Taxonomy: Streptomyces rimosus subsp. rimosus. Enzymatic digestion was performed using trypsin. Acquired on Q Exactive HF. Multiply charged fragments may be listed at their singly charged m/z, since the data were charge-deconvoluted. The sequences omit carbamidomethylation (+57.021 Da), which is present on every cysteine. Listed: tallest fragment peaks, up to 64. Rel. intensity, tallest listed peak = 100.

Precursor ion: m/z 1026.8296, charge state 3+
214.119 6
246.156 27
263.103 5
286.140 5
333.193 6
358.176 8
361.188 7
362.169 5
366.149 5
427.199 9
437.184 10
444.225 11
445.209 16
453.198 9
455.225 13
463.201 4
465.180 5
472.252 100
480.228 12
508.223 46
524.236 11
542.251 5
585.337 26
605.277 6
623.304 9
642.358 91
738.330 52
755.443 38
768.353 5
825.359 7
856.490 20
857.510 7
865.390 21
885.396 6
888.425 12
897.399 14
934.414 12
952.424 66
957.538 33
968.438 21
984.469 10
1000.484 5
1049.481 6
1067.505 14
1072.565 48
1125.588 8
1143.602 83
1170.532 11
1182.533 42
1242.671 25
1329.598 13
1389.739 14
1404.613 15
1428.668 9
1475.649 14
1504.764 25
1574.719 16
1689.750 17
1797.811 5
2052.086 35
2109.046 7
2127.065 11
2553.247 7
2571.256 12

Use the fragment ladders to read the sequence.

From precursor m/z 1026.8296 and charge 3+, the neutral mass comes to 3077.467 Da.

Start at 19.018 (water plus a proton) and follow the y series from the C-terminus:
y2 246.156: +227.138 = a gap (could be A + R, or L/I + N, or Q + V, in either order)
y4 472.252: +226.096 = a gap (could be E + P, in either order)
y5 585.337: +113.085 = L/I
y6 642.358: +57.021 = G
y7 755.443: +113.085 = L/I
y8 856.490: +101.047 = T
y9 957.538: +101.048 = T
y10 1072.565: +115.027 = D
y11 1143.602: +71.037 = A
y12 1242.671: +99.069 = V
y13 1389.739: +147.068 = F
y14 1504.764: +115.025 = D
y ion 2127.065: +622.301 = a gap, left open
y ion 2571.256: +444.191 = a gap, left open
Last y ion to MH+: 507.22 = a gap, left open

b ions read from the N-terminal end; the starting point is a proton (1.007):
b ion 214.119: +213.112 = a gap (could be G + R, or N + V, in either order)
b ion 361.188: +147.069 = F
b ion 508.223: +147.035 = M(+15.99)
b ion 605.277: +97.054 = P
b ion 865.390: +260.113 = a gap (could be L/I + M(+15.99), or P + Y, in either order)
b ion 952.424: +87.034 = S
b ion 1049.481: +97.057 = P
b ion 1404.613: +355.132 = a gap, left open
b ion 1475.649: +71.036 = A
b ion 1574.719: +99.070 = V
b ion 1689.750: +115.031 = D

Reading, N- to C-terminus: <213.112>FM(+15.99)P<260.113>SP<355.132>AVDFVADTTLGL<226.096><227.138> (unresolved stretches are given as masses). L stands for leucine or isoleucine, which have the same mass.

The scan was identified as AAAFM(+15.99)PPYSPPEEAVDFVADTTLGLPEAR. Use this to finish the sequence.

- AAA: calculated 213.111, observed 213.112
- PY: calculated 260.116, observed 260.113
- PEE: calculated 355.138, observed 355.132
- PE: calculated 226.095, observed 226.096
- AR: calculated 227.138, observed 227.138
Total: 3077.469 Da calculated, 3077.467 Da from the precursor.

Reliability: 0.99
Fragment assignments: y4 (472.252), y6 (642.358), y11 (1143.602), b9 (952.424), y10 (1072.565), b5 (508.223), y7 (755.443), y9 (957.538), y2 (246.156), y5 (585.337), y12 (1242.671), y14 (1504.764), b8 (865.390), y8 (856.490), b16 (1689.750), internal PPYS (445.209), b15 (1574.719), b13 (1404.613), y13 (1389.739), b14 (1475.649), y4-17 (455.225), b9-18 (934.414), b9-64 (888.425), a5 (480.228), y24 (2571.256), y20 (2127.065), b5-64 (444.225), internal PPEEA (524.236), internal AAFM(+15.99) (437.184), internal PPEEAV (623.304), internal PPEE (453.198), y11-18 (1125.588), y3-17 (358.176), y20-18 (2109.046), y24-18 (2553.247), b4 (361.188), b6 (605.277), b3 (214.119), b10 (1049.481), a4 (333.193), internal DF (263.103), internal AVD (286.140), internal AFM(+15.99) (366.149), internal VDF (362.169), internal AFM(+15.99)P (463.201)